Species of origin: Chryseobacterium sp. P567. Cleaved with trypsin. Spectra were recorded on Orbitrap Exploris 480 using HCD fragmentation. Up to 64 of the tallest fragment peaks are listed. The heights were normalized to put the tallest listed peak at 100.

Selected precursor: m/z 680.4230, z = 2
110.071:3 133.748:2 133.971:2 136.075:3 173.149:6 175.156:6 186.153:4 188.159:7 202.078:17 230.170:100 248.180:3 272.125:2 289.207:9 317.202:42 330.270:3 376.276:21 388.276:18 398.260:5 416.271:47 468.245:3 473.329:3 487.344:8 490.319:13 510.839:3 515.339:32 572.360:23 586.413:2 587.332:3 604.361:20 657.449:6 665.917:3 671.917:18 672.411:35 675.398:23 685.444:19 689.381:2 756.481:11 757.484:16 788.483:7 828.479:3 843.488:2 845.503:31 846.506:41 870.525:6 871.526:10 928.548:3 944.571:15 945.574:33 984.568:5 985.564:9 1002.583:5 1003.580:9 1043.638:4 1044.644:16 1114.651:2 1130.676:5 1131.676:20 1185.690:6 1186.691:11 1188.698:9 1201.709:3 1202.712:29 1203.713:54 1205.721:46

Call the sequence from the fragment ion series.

The neutral mass is 1358.831 Da for the 2+ precursor at m/z 680.4230.

y series read C-terminus first; origin at water plus a proton (19.018):
y1 376.276: +357.258 = K(+229.16)
y2 490.319: +114.043 = N
y3 604.361: +114.042 = N
y4 675.398: +71.037 = A
y5 788.483: +113.085 = L/I
y6 845.503: +57.020 = G
y7 944.571: +99.068 = V
y8 1043.638: +99.067 = V
Remainder from the last y ion to MH+: 316.20 = S with the terminal +229.16

b series | from N-terminus | start H+ (1.007):
b1 317.202: +316.195 = S with the terminal +229.16
b2 416.271: +99.069 = V
b3 515.339: +99.068 = V
b4 572.360: +57.021 = G
b5 685.444: +113.084 = L/I
b6 756.481: +71.037 = A
b7 870.525: +114.044 = N
b8 984.568: +114.043 = N
What remains between the final b ion and the whole peptide (MH+, less water)? 357.26 = K(+229.16)

The match is (tmt)-SVVGLANNK(tmt) (calculated mass 1358.829 Da). Note that the steps do not separate L from I.

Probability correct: 99%
Fragment annotation:
  230.170 cleaved tag
  289.207 a1
  317.202 b1
  376.276 y1
  388.276 a2
  398.260 b2-H2O
  416.271 b2
  487.344 a3
  490.319 y2
  515.339 b3
  572.360 b4
  587.332 y3-NH3
  604.361 y3
  657.449 a5
  675.398 y4
  685.444 b5
  756.481 b6
  788.483 y5
  828.479 y6-NH3
  845.503 y6
  870.525 b7
  944.571 y7
  984.568 b8
  1043.638 y8